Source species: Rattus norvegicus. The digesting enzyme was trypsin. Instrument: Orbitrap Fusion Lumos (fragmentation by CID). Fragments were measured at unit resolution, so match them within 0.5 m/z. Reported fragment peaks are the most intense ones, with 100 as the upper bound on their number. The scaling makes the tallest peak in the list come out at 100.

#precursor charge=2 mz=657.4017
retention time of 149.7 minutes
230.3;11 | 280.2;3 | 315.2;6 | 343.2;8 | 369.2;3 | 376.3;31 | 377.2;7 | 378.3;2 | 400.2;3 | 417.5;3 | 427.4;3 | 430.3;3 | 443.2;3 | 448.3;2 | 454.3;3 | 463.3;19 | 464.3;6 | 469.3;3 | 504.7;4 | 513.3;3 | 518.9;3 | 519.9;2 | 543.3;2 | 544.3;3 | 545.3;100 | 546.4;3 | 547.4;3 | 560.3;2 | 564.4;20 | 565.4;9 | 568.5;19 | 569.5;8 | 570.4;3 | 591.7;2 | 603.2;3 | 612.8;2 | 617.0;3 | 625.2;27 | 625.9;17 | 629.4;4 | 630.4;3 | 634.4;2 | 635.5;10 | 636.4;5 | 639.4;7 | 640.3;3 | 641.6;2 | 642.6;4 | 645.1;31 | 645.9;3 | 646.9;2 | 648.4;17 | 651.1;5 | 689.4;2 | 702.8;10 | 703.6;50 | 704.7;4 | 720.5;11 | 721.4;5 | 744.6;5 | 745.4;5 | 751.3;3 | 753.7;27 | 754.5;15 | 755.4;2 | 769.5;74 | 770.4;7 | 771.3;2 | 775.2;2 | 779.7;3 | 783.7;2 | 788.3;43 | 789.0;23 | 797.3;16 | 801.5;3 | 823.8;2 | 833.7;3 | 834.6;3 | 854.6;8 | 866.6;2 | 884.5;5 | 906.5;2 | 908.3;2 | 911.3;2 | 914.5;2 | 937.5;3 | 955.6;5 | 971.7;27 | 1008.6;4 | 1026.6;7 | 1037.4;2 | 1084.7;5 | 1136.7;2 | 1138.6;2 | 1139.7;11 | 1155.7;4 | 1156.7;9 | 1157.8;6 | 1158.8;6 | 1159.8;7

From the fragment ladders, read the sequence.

Charge 2+ and m/z 657.4017 put the neutral mass of the precursor at 1312.789 Da.

y series, C-terminal residue first, counted from water plus a proton (19.018):
y? 769.5: +750.5 = residues not identified by this step
y? 884.5: +115.0 = D
y? 971.7: +87.2 = S
Spacing between the final y ion and MH+: 342.1 = L/I with the terminal +229.16

Here is the b series, read from the N-terminus and starting from a proton (1.007):
b1 343.2: +342.2 = L/I with the terminal +229.16
b2 430.3: +87.1 = S
b3 545.3: +115.0 = D
b? 854.6: +309.3 = residues not identified by this step
b? 955.6: +101.0 = T
b? 1026.6: +71.0 = A
b? 1139.7: +113.1 = L/I
From the last b ion up to MH+ less water: 156.1 = R

Combined: [TMT6plex]-LSD(309.3 Da)TALR. These steps give only the mass of each gap. L is written for L/I.

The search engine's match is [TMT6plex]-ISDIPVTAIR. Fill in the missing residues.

309.3 Da is IPV, whose residues add up to 309.205.
The peptide's calculated mass is 1312.792 Da.

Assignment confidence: confident, 99%
Assigned peaks: 769.5: y7, 884.5: y8, 971.7: y9, 343.2: b1, 430.3: b2, 545.3: b3, 854.6: b6, 955.6: b7, 1026.6: b8, 1139.7: b9, 639.4: y6-NH3, 376.3: y7-H2O++, 937.5: b7-H2O, 1008.6: b8-H2O, 315.2: a1, 648.4: p-H2O++, 546.4: b3 isotope, 770.4: y7 isotope